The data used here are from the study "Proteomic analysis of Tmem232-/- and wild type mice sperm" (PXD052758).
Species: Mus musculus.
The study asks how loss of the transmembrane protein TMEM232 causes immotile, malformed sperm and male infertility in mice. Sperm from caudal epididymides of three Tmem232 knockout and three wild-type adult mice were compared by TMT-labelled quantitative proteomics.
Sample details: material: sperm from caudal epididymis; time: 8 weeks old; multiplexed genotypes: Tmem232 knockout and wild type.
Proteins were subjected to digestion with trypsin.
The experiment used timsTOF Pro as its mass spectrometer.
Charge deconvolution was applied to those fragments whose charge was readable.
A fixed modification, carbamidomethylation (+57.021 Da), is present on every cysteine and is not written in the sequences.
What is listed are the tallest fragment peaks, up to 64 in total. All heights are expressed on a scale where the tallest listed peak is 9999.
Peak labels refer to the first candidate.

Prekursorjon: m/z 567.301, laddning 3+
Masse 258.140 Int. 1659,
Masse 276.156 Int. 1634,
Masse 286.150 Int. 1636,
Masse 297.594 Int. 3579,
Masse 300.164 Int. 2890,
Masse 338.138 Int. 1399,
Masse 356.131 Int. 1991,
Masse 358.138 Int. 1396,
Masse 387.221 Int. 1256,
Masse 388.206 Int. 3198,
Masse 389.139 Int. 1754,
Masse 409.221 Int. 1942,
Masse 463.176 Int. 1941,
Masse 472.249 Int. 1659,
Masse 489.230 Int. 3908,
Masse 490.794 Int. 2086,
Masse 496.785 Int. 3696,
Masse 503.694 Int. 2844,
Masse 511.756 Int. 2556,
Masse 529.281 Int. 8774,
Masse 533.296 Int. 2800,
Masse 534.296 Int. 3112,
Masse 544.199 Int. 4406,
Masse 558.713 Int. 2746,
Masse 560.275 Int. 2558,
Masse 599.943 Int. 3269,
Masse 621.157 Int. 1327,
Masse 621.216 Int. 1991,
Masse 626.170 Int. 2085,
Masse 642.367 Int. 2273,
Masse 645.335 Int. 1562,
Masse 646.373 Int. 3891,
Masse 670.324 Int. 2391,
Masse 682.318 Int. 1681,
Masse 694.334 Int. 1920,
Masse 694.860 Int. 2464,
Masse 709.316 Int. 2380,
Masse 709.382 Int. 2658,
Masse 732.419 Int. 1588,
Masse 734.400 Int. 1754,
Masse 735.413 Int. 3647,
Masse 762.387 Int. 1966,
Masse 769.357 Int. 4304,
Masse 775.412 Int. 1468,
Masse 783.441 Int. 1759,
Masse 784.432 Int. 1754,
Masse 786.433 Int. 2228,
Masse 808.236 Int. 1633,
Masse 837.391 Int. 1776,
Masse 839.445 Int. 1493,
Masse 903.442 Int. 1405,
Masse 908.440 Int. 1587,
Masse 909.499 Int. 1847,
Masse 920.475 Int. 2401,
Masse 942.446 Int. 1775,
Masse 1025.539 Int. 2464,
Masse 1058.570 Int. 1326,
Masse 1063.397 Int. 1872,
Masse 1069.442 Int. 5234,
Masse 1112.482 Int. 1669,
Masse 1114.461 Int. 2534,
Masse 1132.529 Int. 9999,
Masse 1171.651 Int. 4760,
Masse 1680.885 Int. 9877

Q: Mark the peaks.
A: 276.16 -> y2, 533.30 -> y5, 646.37 -> y6, 783.44 -> y7, 529.28 -> y9²⁺, 642.37 -> y11²⁺, 735.41 -> y12²⁺, 762.39 -> b6-H2O

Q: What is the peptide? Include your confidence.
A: ETWILHHHIASVEK
How sure: 99%

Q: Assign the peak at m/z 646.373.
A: That's y6 at m/z 646.373, in other words the last 6 residues (IASVEK), charge 1+.

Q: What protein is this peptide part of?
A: Phosphatidylinositol-3,5-bisphosphate 3-phosphatase MTMR6 (Mtmr6, Q8VE11), residues 45 to 58.

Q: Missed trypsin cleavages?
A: No.